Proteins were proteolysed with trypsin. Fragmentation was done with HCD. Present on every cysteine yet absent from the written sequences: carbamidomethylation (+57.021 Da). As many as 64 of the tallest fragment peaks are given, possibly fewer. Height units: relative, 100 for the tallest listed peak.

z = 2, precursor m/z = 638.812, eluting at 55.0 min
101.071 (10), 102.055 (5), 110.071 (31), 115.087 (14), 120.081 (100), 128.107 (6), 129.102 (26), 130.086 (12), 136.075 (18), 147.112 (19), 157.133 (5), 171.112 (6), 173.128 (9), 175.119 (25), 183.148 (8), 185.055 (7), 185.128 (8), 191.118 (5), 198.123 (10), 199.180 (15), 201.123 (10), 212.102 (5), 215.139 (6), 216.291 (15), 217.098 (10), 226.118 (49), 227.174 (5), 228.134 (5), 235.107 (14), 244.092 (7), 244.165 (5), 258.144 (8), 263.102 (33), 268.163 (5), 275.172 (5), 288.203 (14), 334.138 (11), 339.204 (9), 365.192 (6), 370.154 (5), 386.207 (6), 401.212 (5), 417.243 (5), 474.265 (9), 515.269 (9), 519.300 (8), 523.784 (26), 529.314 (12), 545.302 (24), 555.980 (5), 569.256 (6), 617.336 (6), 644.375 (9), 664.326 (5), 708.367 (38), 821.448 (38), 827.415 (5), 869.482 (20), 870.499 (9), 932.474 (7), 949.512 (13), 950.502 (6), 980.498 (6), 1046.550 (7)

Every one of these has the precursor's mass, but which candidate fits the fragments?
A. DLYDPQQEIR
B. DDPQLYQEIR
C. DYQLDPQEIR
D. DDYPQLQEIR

B, sequence DDPQLYQEIR.

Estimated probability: 0.99
Ion assignments: immonium Q at 101.071, immonium E at 102.055, immonium Y at 136.075, y1+ at 175.119, y2+ at 288.203, internal PQL at 339.204, y3+ at 417.243, y8-NH3++ at 515.269, y8++ at 523.784, y4+ at 545.302, b5+ at 569.256, y5+ at 708.367, y6+ at 821.448, y7-NH3+ at 932.474, y7+ at 949.512, y8+ at 1046.550
Another precursor seems to contribute: FDALTMHVQPQVAAQQK, charge 3, m/z 638.00; its peaks: y1+ at 147.112, b2+ at 263.102, y2+ at 275.172, b3+ at 334.138, y4+ at 474.265, y6+ at 644.375, y8+ at 869.482